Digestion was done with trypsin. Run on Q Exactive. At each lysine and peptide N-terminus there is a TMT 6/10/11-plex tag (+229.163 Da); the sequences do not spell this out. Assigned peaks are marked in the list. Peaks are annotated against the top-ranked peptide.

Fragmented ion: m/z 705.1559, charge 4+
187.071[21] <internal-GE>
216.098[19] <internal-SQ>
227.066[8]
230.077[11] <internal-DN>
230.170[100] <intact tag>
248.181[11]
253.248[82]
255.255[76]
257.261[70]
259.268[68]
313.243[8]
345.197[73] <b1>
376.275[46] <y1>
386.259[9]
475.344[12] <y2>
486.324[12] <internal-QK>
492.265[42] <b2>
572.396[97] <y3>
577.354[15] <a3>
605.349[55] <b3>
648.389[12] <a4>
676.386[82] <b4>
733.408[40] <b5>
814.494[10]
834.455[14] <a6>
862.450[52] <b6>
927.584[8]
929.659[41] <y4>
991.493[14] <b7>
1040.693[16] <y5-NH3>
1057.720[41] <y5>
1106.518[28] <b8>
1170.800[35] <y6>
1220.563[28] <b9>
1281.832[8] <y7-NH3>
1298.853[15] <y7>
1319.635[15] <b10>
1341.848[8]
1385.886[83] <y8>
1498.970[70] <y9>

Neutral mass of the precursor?
Neutral mass = 4 × (m/z − 1.00728) = 2816.594 Da.

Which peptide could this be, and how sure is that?
N[+0.9840]FLAGEEDNVISQIQKPVK
Confidence: 99%
Could also be: none

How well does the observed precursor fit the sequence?
Theory gives m/z 705.1546; the error is then +1.9 ppm.